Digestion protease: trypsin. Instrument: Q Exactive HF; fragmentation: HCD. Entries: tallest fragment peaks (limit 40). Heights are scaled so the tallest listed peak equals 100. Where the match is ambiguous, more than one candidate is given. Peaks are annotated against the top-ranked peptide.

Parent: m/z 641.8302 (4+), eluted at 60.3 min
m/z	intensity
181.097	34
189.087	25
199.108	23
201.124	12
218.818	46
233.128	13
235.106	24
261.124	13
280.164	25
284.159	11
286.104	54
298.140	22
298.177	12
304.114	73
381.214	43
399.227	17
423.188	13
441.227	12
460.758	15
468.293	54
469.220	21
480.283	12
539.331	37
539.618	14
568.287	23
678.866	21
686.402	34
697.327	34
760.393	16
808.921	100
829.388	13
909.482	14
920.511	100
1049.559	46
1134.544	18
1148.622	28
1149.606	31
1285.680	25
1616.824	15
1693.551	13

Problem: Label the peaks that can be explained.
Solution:
y4	468.293
y5	539.331
y6	686.402
y8	920.511
y8 2+	460.758
y9	1049.559
y10	1148.622
y11	1285.680
y12 2+	678.866
y13 2+	760.393
y14	1616.824
y14 2+	808.921
y14 3+	539.618
b2	189.087
b3	304.114
b3-H2O	286.104
int(PT-H2O)	181.097
int(PT)	199.108
int(TV)	201.124
int(PY-CO)	233.128
int(YA)	235.106
int(PY)	261.124
int(PTV-H2O)	280.164
int(PTV)	298.177
int(PTVT)	399.227
int(PYAH)	469.220
int(PYAHV)	568.287
int(PYAHVE)	697.327

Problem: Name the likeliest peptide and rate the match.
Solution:
1. TSDFPTVTVPYAHVEPHFAPPVR [99%]

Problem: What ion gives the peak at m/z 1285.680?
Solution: At m/z 1285.680 the ion is y11, which denotes the last 11 residues (HVEPHFAPPVR), charge 1+.

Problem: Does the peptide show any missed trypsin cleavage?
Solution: Zero.

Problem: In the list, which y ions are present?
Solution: y4, y5, y6, y8, y9, y10, y11, y12, y13 and y14.